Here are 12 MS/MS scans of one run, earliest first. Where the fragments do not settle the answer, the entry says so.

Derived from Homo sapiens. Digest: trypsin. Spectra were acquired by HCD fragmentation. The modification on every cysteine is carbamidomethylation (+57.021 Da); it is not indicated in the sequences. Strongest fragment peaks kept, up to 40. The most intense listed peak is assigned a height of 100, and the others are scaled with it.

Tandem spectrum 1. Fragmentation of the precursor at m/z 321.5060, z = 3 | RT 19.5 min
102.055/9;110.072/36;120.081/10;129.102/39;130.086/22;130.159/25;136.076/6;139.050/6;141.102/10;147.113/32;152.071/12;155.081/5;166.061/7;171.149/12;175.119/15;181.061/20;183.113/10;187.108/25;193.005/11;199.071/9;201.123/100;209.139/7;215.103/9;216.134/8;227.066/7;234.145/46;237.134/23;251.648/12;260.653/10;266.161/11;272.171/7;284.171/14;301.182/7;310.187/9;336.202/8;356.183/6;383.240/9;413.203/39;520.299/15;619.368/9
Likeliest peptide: EDVVHVHK
Reliability: high
Mass error: -2.0 ppm
Matched intensity: 34%
Backbone bonds with an ion: 5 of 7
Protein: Peptidyl-glycine alpha-amidating monooxygenase (PAM, P19021)
Protein positions: 402-409
Neutral mass: 961.496 Da
Marked peaks: 102.055 a1+, 110.072 imm(H), 129.102 y1-H2O+, 130.086 y1-NH3+, 147.113 y1+, 227.066 b2-H2O+, 260.653 y4++, 266.161 y2-H2O+, 284.171 y2+, 310.187 y5++, 336.202 internal VVH, 383.240 y3+, 520.299 y4+, 619.368 y5+

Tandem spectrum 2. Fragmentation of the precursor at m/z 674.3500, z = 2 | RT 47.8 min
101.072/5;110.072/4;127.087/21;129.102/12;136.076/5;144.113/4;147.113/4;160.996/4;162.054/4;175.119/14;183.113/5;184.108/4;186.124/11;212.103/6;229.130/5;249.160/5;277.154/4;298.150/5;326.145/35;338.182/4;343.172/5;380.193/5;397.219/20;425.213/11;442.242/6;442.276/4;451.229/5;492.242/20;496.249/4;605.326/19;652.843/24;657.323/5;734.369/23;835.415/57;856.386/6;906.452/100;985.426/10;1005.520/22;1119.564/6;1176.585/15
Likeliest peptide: (+43.01)-KGNVATEISTER
Reliability: fairly high
Mass error: +4.8 ppm
Matched intensity: 67%
Backbone bonds with an ion: 9 of 11
Protein: Apolipoprotein B-100 (APOB, P04114)
Protein positions: 196-207
Neutral mass: 1346.685 Da
Marked peaks: 144.113 a1+, 175.119 y1+, 212.103 b2-NH3+, 229.130 b2+, 326.145 b3-NH3+, 343.172 b3+, 425.213 b4-NH3+, 442.242 b4+, 492.242 y4+, 496.249 b5-NH3+, 605.326 y5+, 734.369 y6+, 835.415 y7+, 906.452 y8+, 1005.520 y9+, 1119.564 y10+, 1176.585 y11+

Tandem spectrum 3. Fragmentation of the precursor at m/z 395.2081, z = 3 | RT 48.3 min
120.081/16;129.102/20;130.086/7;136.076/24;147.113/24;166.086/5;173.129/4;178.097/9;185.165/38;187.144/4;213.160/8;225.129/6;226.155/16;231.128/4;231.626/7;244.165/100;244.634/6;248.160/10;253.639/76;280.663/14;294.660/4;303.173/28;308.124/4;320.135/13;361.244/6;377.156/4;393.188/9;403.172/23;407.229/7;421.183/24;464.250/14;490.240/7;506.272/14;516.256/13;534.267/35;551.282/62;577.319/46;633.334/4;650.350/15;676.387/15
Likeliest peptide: (+42.01)-GGYTLVSGYPK
Reliability: fairly high
Mass error: +8.8 ppm
Matched intensity: 39%
Backbone bonds with an ion: 6 of 10
Protein: Hemopexin (HPX, P02790)
Protein positions: 333-343
Neutral mass: 1182.602 Da
Marked peaks: 129.102 y1-H2O+, 130.086 y1-NH3+, 136.076 imm(Y), 147.113 y1+, 226.155 y2-H2O+, 244.165 y2+, 308.124 internal SGY, 407.229 y3+, 464.250 y4+, 551.282 y5+, 650.350 y6+

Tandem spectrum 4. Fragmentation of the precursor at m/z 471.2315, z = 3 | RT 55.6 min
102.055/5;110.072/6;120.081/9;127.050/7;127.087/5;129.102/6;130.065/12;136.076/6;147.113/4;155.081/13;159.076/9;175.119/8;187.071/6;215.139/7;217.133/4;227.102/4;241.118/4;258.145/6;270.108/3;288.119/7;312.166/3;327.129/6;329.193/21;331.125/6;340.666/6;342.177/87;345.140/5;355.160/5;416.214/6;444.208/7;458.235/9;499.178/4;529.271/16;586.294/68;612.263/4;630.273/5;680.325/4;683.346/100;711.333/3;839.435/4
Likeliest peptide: GDIGETGVPGAEGPR
Reliability: high
Mass error: -0.9 ppm
Matched intensity: 79%
Backbone bonds with an ion: 8 of 14
Protein: Adiponectin (ADIPOQ, Q15848)
Protein positions: 78-92
Neutral mass: 1410.673 Da
Marked peaks: 102.055 imm(E), 127.087 internal PG-CO, 155.081 internal PG, 159.076 internal TG, 175.119 y1+, 187.071 internal GE, 258.145 a3+, 270.108 internal GET-H2O, 288.119 internal GET, 312.166 y3-NH3+, 329.193 y3+, 342.177 y7++, 345.140 internal GETG, 355.160 internal PGAE, 458.235 y4+, 529.271 y5+, 586.294 y6+, 612.263 b7-H2O+, 630.273 b7+, 683.346 y7+, 711.333 b8-H2O+, 839.435 y9+

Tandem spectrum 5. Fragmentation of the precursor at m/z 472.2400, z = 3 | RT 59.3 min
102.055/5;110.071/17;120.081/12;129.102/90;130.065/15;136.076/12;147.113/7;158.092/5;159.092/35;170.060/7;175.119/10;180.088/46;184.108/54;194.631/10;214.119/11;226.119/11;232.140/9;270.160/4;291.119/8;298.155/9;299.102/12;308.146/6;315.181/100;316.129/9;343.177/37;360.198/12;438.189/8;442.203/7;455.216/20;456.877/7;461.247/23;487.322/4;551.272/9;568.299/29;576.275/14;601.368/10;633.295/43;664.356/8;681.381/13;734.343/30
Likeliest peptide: (+42.01)-HQFLLTGDTQGR
Reliability: high
Mass error: -1.3 ppm
Matched intensity: 23%
Backbone bonds with an ion: 7 of 11
Protein: Alpha-1B-glycoprotein (A1BG, P04217)
Protein positions: 79-90
Neutral mass: 1413.698 Da
Marked peaks: 110.071 imm(H), 120.081 imm(F), 158.092 y1-NH3+, 175.119 y1+, 232.140 y2+, 308.146 y6-H2O++, 360.198 y3+, 461.247 y4+, 576.275 y5+, 633.295 y6+, 734.343 y7+

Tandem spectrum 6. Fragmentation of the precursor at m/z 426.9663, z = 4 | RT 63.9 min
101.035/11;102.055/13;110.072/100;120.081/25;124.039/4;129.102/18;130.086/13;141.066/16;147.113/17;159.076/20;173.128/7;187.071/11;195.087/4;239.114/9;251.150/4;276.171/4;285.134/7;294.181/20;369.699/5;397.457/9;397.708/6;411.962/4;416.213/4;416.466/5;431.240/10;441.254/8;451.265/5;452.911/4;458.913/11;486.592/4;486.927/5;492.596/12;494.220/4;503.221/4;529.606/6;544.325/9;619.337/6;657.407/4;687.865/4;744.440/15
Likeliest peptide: (+43.01)-GETHEQVHSILHFK
Reliability: high
Mass error: -1.1 ppm
Matched intensity: 74%
Backbone bonds with an ion: 11 of 13
Protein: Heparin cofactor 2 (SERPIND1, P05546)
Protein positions: 171-184
Neutral mass: 1703.836 Da
Marked peaks: 101.035 b1+, 102.055 imm(E), 110.072 imm(H), 120.081 imm(F), 129.102 y1-H2O+, 130.086 y1-NH3+, 147.113 y1+, 239.114 internal TH, 251.150 internal LH, 276.171 y2-H2O+, 285.134 internal HF, 294.181 y2+, 369.699 y12++++, 431.240 y3+, 441.254 y7++, 451.265 internal HSIL, 458.913 y11+++, 492.596 y12+++, 544.325 y4+, 619.337 y10++, 657.407 y5+, 687.865 y11++, 744.440 y6+

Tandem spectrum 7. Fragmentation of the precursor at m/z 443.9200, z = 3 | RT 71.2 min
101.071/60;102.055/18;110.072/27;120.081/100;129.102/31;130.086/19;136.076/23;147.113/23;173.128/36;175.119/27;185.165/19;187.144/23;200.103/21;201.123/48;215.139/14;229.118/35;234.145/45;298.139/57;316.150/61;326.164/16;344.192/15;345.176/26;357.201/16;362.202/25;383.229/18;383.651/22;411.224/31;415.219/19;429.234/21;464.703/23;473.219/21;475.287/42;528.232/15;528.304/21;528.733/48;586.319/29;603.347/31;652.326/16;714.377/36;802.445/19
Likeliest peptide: LDSLVAQQLQSK
Reliability: fairly high
Mass error: +6.2 ppm
Matched intensity: 61%
Backbone bonds with an ion: 9 of 11
Protein: IgGFc-binding protein (FCGBP, Q9Y6R7)
Protein positions: 1051-1062
Neutral mass: 1328.738 Da
Marked peaks: 101.071 imm(Q), 129.102 y1-H2O+, 130.086 y1-NH3+, 147.113 y1+, 200.103 internal AQ, 201.123 a2+, 229.118 b2+, 234.145 y2+, 298.139 b3-H2O+, 316.150 b3+, 344.192 y3-H2O+, 345.176 y3-NH3+, 357.201 y6-H2O++, 362.202 y3+, 411.224 b4-H2O+, 415.219 internal DSLV, 429.234 b4+, 475.287 y4+, 528.304 b5+, 586.319 y5-NH3+, 603.347 y5+, 714.377 y6-NH3+, 802.445 y7+

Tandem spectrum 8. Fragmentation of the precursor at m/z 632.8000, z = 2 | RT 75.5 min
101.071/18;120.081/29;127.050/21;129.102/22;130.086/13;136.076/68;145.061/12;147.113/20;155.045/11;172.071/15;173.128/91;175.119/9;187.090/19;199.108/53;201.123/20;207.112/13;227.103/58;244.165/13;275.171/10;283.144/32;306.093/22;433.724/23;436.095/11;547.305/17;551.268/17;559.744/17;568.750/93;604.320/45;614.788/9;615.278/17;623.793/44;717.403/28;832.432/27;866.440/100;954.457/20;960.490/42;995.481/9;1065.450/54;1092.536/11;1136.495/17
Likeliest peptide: GNPEPTFSWTK isolated at M+1
Reliability: fairly high
Matched intensity: 25%
Backbone bonds with an ion: 4 of 10
Protein: Neural cell adhesion molecule L1-like protein (CHL1, O00533)
Protein positions: 61-71
Neutral mass: 1263.585 Da (M+1 peak)
Marked peaks: 120.081 imm(F), 129.102 y1-H2O+, 130.086 y1-NH3+, 147.113 y1+, 155.045 b2-NH3+, 172.071 b2+, 433.724 y7++, 623.793 precursor-NH3++, 866.440 y7+, 995.481 y8+, 1092.536 y9+

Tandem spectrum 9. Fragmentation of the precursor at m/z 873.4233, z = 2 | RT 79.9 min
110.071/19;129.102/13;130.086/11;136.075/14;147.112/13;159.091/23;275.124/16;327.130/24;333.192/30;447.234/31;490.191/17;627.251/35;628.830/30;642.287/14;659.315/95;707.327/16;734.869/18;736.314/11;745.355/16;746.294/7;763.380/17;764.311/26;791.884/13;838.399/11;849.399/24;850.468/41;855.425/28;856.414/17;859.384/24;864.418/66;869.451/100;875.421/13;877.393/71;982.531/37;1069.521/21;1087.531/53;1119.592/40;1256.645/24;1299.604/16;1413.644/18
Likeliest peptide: YGGPN(+0.98)HHLPLPDNWK
Reliability: high
Mass error: -0.1 ppm
Matched intensity: 89%
Backbone bonds with an ion: 11 of 14
Protein: Carboxypeptidase N catalytic chain (CPN1, P15169)
Protein positions: 176-190
Neutral mass: 1744.832 Da
Marked peaks: 110.071 imm(H), 129.102 y1-H2O+, 130.086 y1-NH3+, 136.075 imm(Y), 147.112 y1+, 159.091 imm(W), 275.124 internal HH, 327.130 internal PDN, 333.192 y2+, 447.234 y3+, 490.191 b5+, 627.251 b6+, 628.830 y10++, 642.287 y5-NH3+, 659.315 y5+, 707.327 b13++, 734.869 y12++, 736.314 a7+, 746.294 b7-H2O+, 763.380 y13++, 764.311 b7+, 791.884 y14++, 849.399 a8+, 859.384 b8-H2O+, 864.418 precursor-H2O++, 869.451 y7+, 877.393 b8+, 982.531 y8+, 1069.521 b10-H2O+, 1087.531 b10+, 1119.592 y9+, 1256.645 y10+, 1299.604 b12+, 1413.644 b13+

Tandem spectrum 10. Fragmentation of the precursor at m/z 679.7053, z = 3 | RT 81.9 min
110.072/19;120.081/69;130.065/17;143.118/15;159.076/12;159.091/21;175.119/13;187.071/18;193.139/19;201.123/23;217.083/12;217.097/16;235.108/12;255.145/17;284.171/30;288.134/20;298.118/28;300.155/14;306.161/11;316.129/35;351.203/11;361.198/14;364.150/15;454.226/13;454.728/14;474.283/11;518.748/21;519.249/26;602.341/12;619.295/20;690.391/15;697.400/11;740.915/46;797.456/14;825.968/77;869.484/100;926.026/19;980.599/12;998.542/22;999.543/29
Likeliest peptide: ADLSGITGARN(+0.98)LAVSQVVHK
Reliability: fairly high
Mass error: -3.6 ppm
Matched intensity: 43%
Backbone bonds with an ion: 8 of 19
Protein: Alpha-1-antichymotrypsin (SERPINA3, P01011)
Protein positions: 341-360
Neutral mass: 2036.094 Da
Marked peaks: 110.072 imm(H), 159.076 a2+, 187.071 b2+, 201.123 internal LS, 284.171 y2+, 300.155 b3+, 690.391 y13++, 697.400 y6+, 740.915 y14++, 797.456 y15++, 825.968 y16++, 869.484 y17++, 926.026 y18++

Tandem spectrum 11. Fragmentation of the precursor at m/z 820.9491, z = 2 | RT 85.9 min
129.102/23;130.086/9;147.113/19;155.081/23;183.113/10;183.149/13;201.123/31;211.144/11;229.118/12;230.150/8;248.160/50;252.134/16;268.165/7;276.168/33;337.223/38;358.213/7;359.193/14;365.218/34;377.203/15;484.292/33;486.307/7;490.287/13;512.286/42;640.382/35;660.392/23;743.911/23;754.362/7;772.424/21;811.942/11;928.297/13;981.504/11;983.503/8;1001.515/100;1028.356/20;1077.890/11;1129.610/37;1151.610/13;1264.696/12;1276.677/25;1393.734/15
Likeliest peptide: PGPLFKPEN(+0.98)GLLETK
Reliability: high
Mass error: +0.9 ppm
Matched intensity: 84%
Backbone bonds with an ion: 11 of 14
Protein: Vitamin K-dependent protein S (PROS1, P07225)
Protein positions: 410-424
Neutral mass: 1639.884 Da
Marked peaks: 129.102 y1-H2O+, 130.086 y1-NH3+, 147.113 y1+, 155.081 b2+, 183.149 internal PL-CO, 211.144 internal PL, 230.150 y2-H2O+, 248.160 y2+, 252.134 b3+, 268.165 internal GPL, 337.223 a4+, 358.213 internal PLF, 359.193 y3-H2O+, 365.218 b4+, 377.203 y3+, 484.292 a5+, 486.307 internal PLFK, 490.287 y4+, 512.286 b5+, 640.382 b6+, 660.392 y6+, 743.911 y13++, 772.424 y14++, 811.942 precursor-H2O++, 981.504 b9+, 983.503 y9-H2O+, 1001.515 y9+, 1129.610 y10+, 1151.610 b11+, 1264.696 b12+, 1276.677 y11+, 1393.734 b13+

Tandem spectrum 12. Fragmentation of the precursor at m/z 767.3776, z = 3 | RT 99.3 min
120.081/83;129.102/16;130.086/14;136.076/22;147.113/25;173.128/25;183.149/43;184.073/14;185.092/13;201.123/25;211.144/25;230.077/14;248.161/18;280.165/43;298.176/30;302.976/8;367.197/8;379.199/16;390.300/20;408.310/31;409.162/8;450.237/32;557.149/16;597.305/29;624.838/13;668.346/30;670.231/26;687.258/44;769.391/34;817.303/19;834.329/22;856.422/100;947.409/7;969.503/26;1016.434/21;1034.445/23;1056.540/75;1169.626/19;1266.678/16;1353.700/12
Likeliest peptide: NDN(+0.98)DNIFLSPLSISTAFAMTK
Reliability: medium
Other contenders: NDNDN(+0.98)IFLSPLSISTAFAMTK, very low
Protein: Antithrombin-III (SERPINC1, P01008)
Protein positions: 103-123
Neutral mass: 2299.111 Da
Marked peaks for the leading candidate: 120.081 imm(F), 129.102 y1-H2O+, 130.086 y1-NH3+, 147.113 y1+, 173.128 internal LS-CO, 183.149 internal PL-CO, 185.092 internal SP, 201.123 internal LS, 211.144 internal PL, 230.077 b2+, 248.161 y2+, 280.165 internal LSP-H2O, 298.176 internal LSP, 379.199 y3+, 450.237 y4+, 557.149 b5-NH3+, 597.305 y5+, 624.838 y12-H2O++, 668.346 y6+, 670.231 b6-NH3+, 687.258 b6+, 769.391 y7+, 817.303 b7-NH3+, 834.329 b7+, 856.422 y8+, 947.409 b8+, 969.503 y9+, 1016.434 b9-H2O+, 1034.445 b9+, 1056.540 y10+, 1169.626 y11+, 1266.678 y12+, 1353.700 y13+